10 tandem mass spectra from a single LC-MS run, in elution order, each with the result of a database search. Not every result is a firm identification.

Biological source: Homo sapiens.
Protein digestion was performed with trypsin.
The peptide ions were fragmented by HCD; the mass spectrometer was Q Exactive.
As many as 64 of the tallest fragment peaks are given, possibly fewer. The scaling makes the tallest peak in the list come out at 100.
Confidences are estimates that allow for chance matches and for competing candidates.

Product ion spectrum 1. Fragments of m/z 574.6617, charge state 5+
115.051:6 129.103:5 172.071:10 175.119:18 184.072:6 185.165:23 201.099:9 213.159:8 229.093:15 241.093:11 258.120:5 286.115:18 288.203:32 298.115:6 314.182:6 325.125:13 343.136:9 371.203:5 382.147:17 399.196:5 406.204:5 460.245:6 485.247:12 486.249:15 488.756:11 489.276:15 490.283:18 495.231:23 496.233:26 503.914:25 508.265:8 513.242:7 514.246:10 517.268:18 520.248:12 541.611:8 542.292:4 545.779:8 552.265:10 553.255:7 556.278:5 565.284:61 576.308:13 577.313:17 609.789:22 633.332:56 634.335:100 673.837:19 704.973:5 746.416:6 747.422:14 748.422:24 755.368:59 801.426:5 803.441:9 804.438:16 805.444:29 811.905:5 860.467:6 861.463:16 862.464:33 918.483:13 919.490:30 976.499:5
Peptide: TTC(+57.02)SRQ(+0.98)FTSSSSMKGSC(+57.02)GIGGGIGGGSSR picked at isotope +1
Confidence in the match: less likely, 35%
Alternative assignments: TTC(+57.02)SRQFTSSSSMKGSC(+57.02)GIGGGIGGGSSR picked at isotope +2 - less likely, 15%
Ions assigned, assuming the first:
115.051 6 n/a
129.103 5 n/a
172.071 10 n/a
175.119 18 y1
184.072 6 n/a
185.165 23 n/a
201.099 9 n/a
213.159 8 n/a
229.093 15 n/a
241.093 11 n/a
258.120 5 n/a
286.115 18 n/a
288.203 32 n/a
298.115 6 n/a
314.182 6 n/a
325.125 13 n/a
343.136 9 n/a
371.203 5 n/a
382.147 17 n/a
399.196 5 n/a
406.204 5 y4
460.245 6 n/a
485.247 12 n/a
486.249 15 n/a
488.756 11 n/a
489.276 15 n/a
490.283 18 n/a
495.231 23 n/a
496.233 26 n/a
503.914 25 n/a
508.265 8 n/a
513.242 7 y17+++
514.246 10 n/a
517.268 18 n/a
520.248 12 y6
541.611 8 n/a
542.292 4 n/a
545.779 8 n/a
552.265 10 n/a
553.255 7 n/a
556.278 5 n/a
565.284 61 n/a
576.308 13 n/a
577.313 17 n/a
609.789 22 n/a
633.332 56 y7
634.335 100 y7 13C
673.837 19 n/a
704.973 5 n/a
746.416 6 n/a
747.422 14 n/a
748.422 24 n/a
755.368 59 n/a
801.426 5 n/a
803.441 9 n/a
804.438 16 n/a
805.444 29 n/a
811.905 5 n/a
860.467 6 n/a
861.463 16 n/a
862.464 33 n/a
918.483 13 n/a
919.490 30 n/a
976.499 5 n/a

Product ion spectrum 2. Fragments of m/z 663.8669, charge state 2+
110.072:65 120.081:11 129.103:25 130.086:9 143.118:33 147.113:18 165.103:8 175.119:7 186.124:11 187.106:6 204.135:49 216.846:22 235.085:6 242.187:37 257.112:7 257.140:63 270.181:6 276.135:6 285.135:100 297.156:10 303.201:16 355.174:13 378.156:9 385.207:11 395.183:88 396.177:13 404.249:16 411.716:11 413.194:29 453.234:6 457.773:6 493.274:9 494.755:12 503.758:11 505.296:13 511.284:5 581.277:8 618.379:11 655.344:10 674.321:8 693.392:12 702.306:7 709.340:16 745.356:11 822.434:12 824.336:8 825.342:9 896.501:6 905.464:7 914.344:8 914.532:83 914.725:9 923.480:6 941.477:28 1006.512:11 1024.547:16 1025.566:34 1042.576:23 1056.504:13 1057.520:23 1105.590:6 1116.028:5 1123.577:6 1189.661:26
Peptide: HFQPAQLTTVGK
Confidence in the match: almost certain, 99%
Calculated mass: 1325.7092 Da | Share of listed intensity explained: 71%
Ions assigned:
110.072 65 imm. H
120.081 11 imm. F
129.103 25 y1-H2O
130.086 9 y1-NH3
143.118 33 n/a
147.113 18 y1
165.103 8 n/a
175.119 7 n/a
186.124 11 y2-H2O
187.106 6 y2-NH3
204.135 49 y2
216.846 22 n/a
235.085 6 n/a
242.187 37 n/a
257.112 7 n/a
257.140 63 a2
270.181 6 n/a
276.135 6 internal FQ
285.135 100 b2
297.156 10 internal QPA
303.201 16 y3
355.174 13 b6++
378.156 9 n/a
385.207 11 n/a
395.183 88 b3-H2O
396.177 13 n/a
404.249 16 y4
411.716 11 b7++
413.194 29 b3
453.234 6 b8-H2O++
457.773 6 y9++
493.274 9 n/a
494.755 12 n/a
503.758 11 b9-H2O++
505.296 13 y5
511.284 5 internal PAQLT
581.277 8 b5
618.379 11 y6
655.344 10 precursor-NH3++
674.321 8 n/a
693.392 12 n/a
702.306 7 n/a
709.340 16 b6
745.356 11 n/a
822.434 12 b7
824.336 8 n/a
825.342 9 n/a
896.501 6 n/a
905.464 7 b8-H2O
914.344 8 n/a
914.532 83 y9
914.725 9 n/a
923.480 6 b8
941.477 28 n/a
1006.512 11 b9-H2O
1024.547 16 n/a
1025.566 34 y10-NH3
1042.576 23 y10
1056.504 13 n/a
1057.520 23 n/a
1105.590 6 b10-H2O
1116.028 5 n/a
1123.577 6 b10
1189.661 26 y11

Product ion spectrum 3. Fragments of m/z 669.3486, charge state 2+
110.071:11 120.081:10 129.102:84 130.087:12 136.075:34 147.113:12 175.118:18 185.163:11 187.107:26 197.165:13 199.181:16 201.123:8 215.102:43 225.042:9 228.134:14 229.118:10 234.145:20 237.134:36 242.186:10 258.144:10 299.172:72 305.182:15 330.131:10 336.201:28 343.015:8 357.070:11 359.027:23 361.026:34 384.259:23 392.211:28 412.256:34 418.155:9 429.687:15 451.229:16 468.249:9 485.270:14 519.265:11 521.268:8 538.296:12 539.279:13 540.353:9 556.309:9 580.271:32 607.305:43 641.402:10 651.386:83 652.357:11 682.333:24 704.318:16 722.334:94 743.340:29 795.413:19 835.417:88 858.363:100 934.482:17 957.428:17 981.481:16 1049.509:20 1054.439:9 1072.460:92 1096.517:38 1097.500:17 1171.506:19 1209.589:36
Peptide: KLDE(+57.02)LYGTWR
Confidence in the match: about even, 40%
Ions assigned:
110.071 11 n/a
120.081 10 n/a
129.102 84 n/a
130.087 12 n/a
136.075 34 imm. Y
147.113 12 n/a
175.118 18 y1
185.163 11 n/a
187.107 26 n/a
197.165 13 n/a
199.181 16 n/a
201.123 8 n/a
215.102 43 n/a
225.042 9 n/a
228.134 14 n/a
229.118 10 n/a
234.145 20 n/a
237.134 36 n/a
242.186 10 b2
258.144 10 n/a
299.172 72 n/a
305.182 15 n/a
330.131 10 n/a
336.201 28 n/a
343.015 8 n/a
357.070 11 n/a
359.027 23 n/a
361.026 34 n/a
384.259 23 n/a
392.211 28 n/a
412.256 34 n/a
418.155 9 n/a
429.687 15 n/a
451.229 16 n/a
468.249 9 n/a
485.270 14 n/a
519.265 11 y4
521.268 8 n/a
538.296 12 n/a
539.279 13 n/a
540.353 9 n/a
556.309 9 n/a
580.271 32 n/a
607.305 43 n/a
641.402 10 n/a
651.386 83 n/a
652.357 11 n/a
682.333 24 y5
704.318 16 n/a
722.334 94 n/a
743.340 29 n/a
795.413 19 y6
835.417 88 n/a
858.363 100 n/a
934.482 17 n/a
957.428 17 n/a
981.481 16 y7
1049.509 20 n/a
1054.439 9 n/a
1072.460 92 n/a
1096.517 38 y8
1097.500 17 n/a
1171.506 19 n/a
1209.589 36 y9

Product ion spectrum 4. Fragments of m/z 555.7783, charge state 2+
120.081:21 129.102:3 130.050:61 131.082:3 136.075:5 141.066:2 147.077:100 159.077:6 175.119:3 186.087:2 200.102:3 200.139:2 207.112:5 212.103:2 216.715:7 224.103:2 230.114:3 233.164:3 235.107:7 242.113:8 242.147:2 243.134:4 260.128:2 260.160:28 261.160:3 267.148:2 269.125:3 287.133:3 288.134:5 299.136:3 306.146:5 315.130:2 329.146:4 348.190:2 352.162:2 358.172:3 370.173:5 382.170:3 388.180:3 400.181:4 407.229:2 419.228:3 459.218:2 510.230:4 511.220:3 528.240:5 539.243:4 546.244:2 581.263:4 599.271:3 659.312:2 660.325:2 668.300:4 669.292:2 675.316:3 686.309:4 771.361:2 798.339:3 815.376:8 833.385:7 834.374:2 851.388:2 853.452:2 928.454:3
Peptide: GTTGTQASFLQ
Confidence in the match: almost certain, 99%
Calculated mass: 1109.5353 Da | Share of listed intensity explained: 76%
Ions assigned:
120.081 21 imm. F
129.102 3 n/a
130.050 61 y1-NH3
131.082 3 a2
136.075 5 n/a
141.066 2 b2-H2O
147.077 100 y1
159.077 6 b2
175.119 3 n/a
186.087 2 n/a
200.102 3 internal QA
200.139 2 n/a
207.112 5 internal SF-CO
212.103 2 internal TQ-H2O
216.715 7 n/a
224.103 2 n/a
230.114 3 internal TQ
233.164 3 internal FL-CO
235.107 7 internal SF
242.113 8 b3-H2O
242.147 2 n/a
243.134 4 y2-NH3
260.128 2 b3
260.160 28 y2
261.160 3 internal FL
267.148 2 n/a
269.125 3 internal GTQ-H2O
287.133 3 internal GTQ
288.134 5 internal ASF-H2O
299.136 3 b4-H2O
306.146 5 internal ASF
315.130 2 n/a
329.146 4 n/a
348.190 2 internal SFL
352.162 2 n/a
358.172 3 internal GTQA
370.173 5 n/a
382.170 3 n/a
388.180 3 internal TGTQ
400.181 4 b5-H2O
407.229 2 y3
419.228 3 internal ASFL
459.218 2 n/a
510.230 4 n/a
511.220 3 n/a
528.240 5 b6-H2O
539.243 4 n/a
546.244 2 n/a
581.263 4 n/a
599.271 3 b7-H2O
659.312 2 n/a
660.325 2 n/a
668.300 4 n/a
669.292 2 n/a
675.316 3 n/a
686.309 4 b8-H2O
771.361 2 n/a
798.339 3 n/a
815.376 8 n/a
833.385 7 b9-H2O
834.374 2 n/a
851.388 2 b9
853.452 2 n/a
928.454 3 n/a

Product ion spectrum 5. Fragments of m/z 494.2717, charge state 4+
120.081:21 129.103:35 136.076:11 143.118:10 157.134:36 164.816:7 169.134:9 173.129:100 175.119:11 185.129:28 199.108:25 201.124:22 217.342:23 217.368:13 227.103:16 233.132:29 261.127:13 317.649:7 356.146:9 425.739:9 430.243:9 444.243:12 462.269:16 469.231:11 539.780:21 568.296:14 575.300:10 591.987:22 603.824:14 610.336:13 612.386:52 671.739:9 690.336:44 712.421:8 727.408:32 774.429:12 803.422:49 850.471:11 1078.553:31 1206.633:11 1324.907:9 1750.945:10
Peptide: TVPEELVKPEELSK(+57.02)YR
Confidence in the match: less likely, 35%
Ions assigned:
120.081 21 n/a
129.103 35 n/a
136.076 11 imm. Y
143.118 10 n/a
157.134 36 n/a
164.816 7 n/a
169.134 9 n/a
173.129 100 a2
175.119 11 y1
185.129 28 n/a
199.108 25 n/a
201.124 22 b2
217.342 23 n/a
217.368 13 n/a
227.103 16 n/a
233.132 29 n/a
261.127 13 n/a
317.649 7 n/a
356.146 9 internal PEE
425.739 9 n/a
430.243 9 n/a
444.243 12 y14++++
462.269 16 n/a
469.231 11 internal PEEL
539.780 21 y8++
568.296 14 internal PEELV
575.300 10 n/a
591.987 22 y14+++
603.824 14 y9++
610.336 13 y4
612.386 52 n/a
671.739 9 n/a
690.336 44 n/a
712.421 8 n/a
727.408 32 n/a
774.429 12 y12++
803.422 49 n/a
850.471 11 n/a
1078.553 31 y8
1206.633 11 y9
1324.907 9 n/a
1750.945 10 n/a

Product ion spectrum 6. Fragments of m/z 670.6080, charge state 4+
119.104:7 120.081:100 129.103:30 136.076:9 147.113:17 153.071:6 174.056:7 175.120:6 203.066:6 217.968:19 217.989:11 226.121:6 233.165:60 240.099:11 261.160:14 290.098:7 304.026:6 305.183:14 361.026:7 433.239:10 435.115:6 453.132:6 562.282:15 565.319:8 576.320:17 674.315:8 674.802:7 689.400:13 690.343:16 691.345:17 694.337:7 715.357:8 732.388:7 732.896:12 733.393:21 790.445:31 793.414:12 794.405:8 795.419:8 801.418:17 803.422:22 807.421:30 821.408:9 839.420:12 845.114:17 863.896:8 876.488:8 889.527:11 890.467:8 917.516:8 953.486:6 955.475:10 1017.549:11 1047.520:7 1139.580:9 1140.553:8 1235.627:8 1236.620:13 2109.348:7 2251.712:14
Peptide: FLEQQNKVLDTKW(+31.99)TLLQEQGTK
Confidence in the match: about even, 40%
Ions assigned:
119.104 7 n/a
120.081 100 imm. F
129.103 30 y1-H2O
136.076 9 n/a
147.113 17 y1
153.071 6 n/a
174.056 7 n/a
175.120 6 n/a
203.066 6 n/a
217.968 19 n/a
217.989 11 n/a
226.121 6 n/a
233.165 60 a2
240.099 11 n/a
261.160 14 b2
290.098 7 n/a
304.026 6 n/a
305.183 14 y3
361.026 7 n/a
433.239 10 y4
435.115 6 n/a
453.132 6 n/a
562.282 15 y5
565.319 8 n/a
576.320 17 n/a
674.315 8 n/a
674.802 7 n/a
689.400 13 n/a
690.343 16 y6
691.345 17 n/a
694.337 7 n/a
715.357 8 n/a
732.388 7 n/a
732.896 12 y12++
733.393 21 y12++ 13C
790.445 31 n/a
793.414 12 n/a
794.405 8 n/a
795.419 8 n/a
801.418 17 n/a
803.422 22 y7
807.421 30 n/a
821.408 9 n/a
839.420 12 n/a
845.114 17 b21+++
863.896 8 n/a
876.488 8 n/a
889.527 11 n/a
890.467 8 n/a
917.516 8 n/a
953.486 6 n/a
955.475 10 n/a
1017.549 11 y9
1047.520 7 n/a
1139.580 9 n/a
1140.553 8 n/a
1235.627 8 y10
1236.620 13 n/a
2109.348 7 n/a
2251.712 14 n/a

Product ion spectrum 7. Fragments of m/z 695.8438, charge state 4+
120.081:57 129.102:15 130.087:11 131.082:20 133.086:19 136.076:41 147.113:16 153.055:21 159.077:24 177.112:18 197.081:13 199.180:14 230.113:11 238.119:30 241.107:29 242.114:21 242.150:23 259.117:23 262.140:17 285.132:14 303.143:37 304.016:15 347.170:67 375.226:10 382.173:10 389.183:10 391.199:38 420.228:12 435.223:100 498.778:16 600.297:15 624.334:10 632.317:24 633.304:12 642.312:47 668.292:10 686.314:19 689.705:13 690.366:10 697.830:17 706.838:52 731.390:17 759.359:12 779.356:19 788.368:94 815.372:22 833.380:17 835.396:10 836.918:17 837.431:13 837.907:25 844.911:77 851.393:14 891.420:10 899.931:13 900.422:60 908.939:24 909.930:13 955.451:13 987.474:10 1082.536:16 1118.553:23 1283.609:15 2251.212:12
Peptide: unidentified

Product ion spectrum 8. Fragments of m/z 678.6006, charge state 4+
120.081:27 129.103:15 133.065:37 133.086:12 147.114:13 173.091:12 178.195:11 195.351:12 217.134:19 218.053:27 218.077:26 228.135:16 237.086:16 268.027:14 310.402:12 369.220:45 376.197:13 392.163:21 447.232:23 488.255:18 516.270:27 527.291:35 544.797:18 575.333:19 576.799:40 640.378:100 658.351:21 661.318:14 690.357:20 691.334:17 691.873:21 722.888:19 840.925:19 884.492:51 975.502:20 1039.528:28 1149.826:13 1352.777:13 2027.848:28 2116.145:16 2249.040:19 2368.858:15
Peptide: IRQELPFM(+15.99)ATENIIM(+31.99)AMVKAGGSR
Confidence in the match: less likely, 20%
Alternative assignments: IRQELPFM(+15.99)ATENIIMAM(+31.99)VKAGGSR - less likely, 15%
Ions assigned, assuming the first:
120.081 27 imm. F
129.103 15 n/a
133.065 37 n/a
133.086 12 n/a
147.114 13 n/a
173.091 12 internal AT
178.195 11 n/a
195.351 12 n/a
217.134 19 n/a
218.053 27 n/a
218.077 26 n/a
228.135 16 internal NI
237.086 16 n/a
268.027 14 n/a
310.402 12 n/a
369.220 45 b6++
376.197 13 y4
392.163 21 internal PFM(+15.99)
447.232 23 y5
488.255 18 n/a
516.270 27 b8++
527.291 35 b4
544.797 18 n/a
575.333 19 y6
576.799 40 y11++
640.378 100 b5
658.351 21 n/a
661.318 14 n/a
690.357 20 y13++
691.334 17 y19+++
691.873 21 n/a
722.888 19 n/a
840.925 19 y16++
884.492 51 b7
975.502 20 n/a
1039.528 28 n/a
1149.826 13 n/a
1352.777 13 n/a
2027.848 28 n/a
2116.145 16 n/a
2249.040 19 n/a
2368.858 15 n/a

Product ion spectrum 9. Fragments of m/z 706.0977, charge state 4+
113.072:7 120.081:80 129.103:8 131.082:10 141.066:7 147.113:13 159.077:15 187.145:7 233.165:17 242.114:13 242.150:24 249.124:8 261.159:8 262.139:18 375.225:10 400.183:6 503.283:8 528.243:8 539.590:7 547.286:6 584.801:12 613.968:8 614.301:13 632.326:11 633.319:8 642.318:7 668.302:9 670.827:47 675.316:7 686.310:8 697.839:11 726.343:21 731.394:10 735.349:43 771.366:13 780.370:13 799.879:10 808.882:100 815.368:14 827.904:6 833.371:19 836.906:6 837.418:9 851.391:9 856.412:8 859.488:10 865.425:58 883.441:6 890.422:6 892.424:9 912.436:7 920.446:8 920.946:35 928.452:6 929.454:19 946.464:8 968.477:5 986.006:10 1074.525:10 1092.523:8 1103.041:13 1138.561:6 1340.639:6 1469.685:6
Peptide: GTTGTQASFLQLFEGDDH(+57.02)KVEQLDK
Confidence in the match: about even, 50%
Alternative assignments: GTTGTQASFLQLFEGDD(+57.02)HKVEQLDK - less likely, 20%
Ions assigned, assuming the first:
113.072 7 n/a
120.081 80 imm. F
129.103 8 y1-H2O
131.082 10 a2
141.066 7 b2-H2O
147.113 13 y1
159.077 15 b2
187.145 7 n/a
233.165 17 internal FL-CO
242.114 13 b3-H2O
242.150 24 internal LQ
249.124 8 n/a
261.159 8 internal FL
262.139 18 y2
375.225 10 y3
400.183 6 b5-H2O
503.283 8 y4
528.243 8 b6-H2O
539.590 7 y13+++
547.286 6 n/a
584.801 12 y9++
613.968 8 n/a
614.301 13 n/a
632.326 11 y5
633.319 8 n/a
642.318 7 y10++
668.302 9 n/a
670.827 47 y11++
675.316 7 n/a
686.310 8 b8-H2O
697.839 11 n/a
726.343 21 y12-H2O++
731.394 10 y6
735.349 43 y12++
771.366 13 n/a
780.370 13 n/a
799.879 10 y13-H2O++
808.882 100 y13++
815.368 14 n/a
827.904 6 n/a
833.371 19 b9-H2O
836.906 6 n/a
837.418 9 n/a
851.391 9 b9
856.412 8 y14-H2O++
859.488 10 y7
865.425 58 y14++
883.441 6 n/a
890.422 6 n/a
892.424 9 b24+++
912.436 7 n/a
920.446 8 y15-H2O++
920.946 35 y15-NH3++
928.452 6 n/a
929.454 19 y15++
946.464 8 b10-H2O
968.477 5 n/a
986.006 10 y16++
1074.525 10 b11-H2O
1092.523 8 b11
1103.041 13 y18++
1138.561 6 y19++
1340.639 6 y11
1469.685 6 y12

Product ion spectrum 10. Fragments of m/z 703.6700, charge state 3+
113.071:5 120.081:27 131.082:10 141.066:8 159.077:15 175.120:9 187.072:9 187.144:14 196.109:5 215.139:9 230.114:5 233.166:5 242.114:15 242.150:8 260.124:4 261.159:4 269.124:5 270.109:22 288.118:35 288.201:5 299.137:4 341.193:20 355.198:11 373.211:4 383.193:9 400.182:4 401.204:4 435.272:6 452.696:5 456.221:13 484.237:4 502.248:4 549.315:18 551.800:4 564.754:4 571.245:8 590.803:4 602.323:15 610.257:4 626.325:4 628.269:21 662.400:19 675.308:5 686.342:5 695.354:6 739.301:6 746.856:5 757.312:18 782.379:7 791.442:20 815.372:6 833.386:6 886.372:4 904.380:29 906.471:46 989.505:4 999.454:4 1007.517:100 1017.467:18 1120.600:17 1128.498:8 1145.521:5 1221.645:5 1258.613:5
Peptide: GTTGTQASFLQLFEGDDH(+57.02)K
Confidence in the match: more likely than not, 70%
Ions assigned:
113.071 5 n/a
120.081 27 imm. F
131.082 10 a2
141.066 8 b2-H2O
159.077 15 b2
175.120 9 n/a
187.072 9 n/a
187.144 14 n/a
196.109 5 n/a
215.139 9 n/a
230.114 5 n/a
233.166 5 n/a
242.114 15 b3-H2O
242.150 8 n/a
260.124 4 b3
261.159 4 n/a
269.124 5 n/a
270.109 22 n/a
288.118 35 n/a
288.201 5 n/a
299.137 4 b4-H2O
341.193 20 y2
355.198 11 n/a
373.211 4 n/a
383.193 9 n/a
400.182 4 b5-H2O
401.204 4 n/a
435.272 6 n/a
452.696 5 y7++
456.221 13 y3
484.237 4 n/a
502.248 4 n/a
549.315 18 n/a
551.800 4 n/a
564.754 4 y9-NH3++
571.245 8 y4
590.803 4 n/a
602.323 15 n/a
610.257 4 y5-H2O
626.325 4 n/a
628.269 21 y5
662.400 19 n/a
675.308 5 n/a
686.342 5 n/a
695.354 6 n/a
739.301 6 y6-H2O
746.856 5 y12++
757.312 18 y6
782.379 7 y13++
791.442 20 n/a
815.372 6 n/a
833.386 6 b9-H2O
886.372 4 y7-H2O
904.380 29 y7
906.471 46 n/a
989.505 4 n/a
999.454 4 y8-H2O
1007.517 100 n/a
1017.467 18 y8
1120.600 17 n/a
1128.498 8 y9-NH3
1145.521 5 y9
1221.645 5 n/a
1258.613 5 y10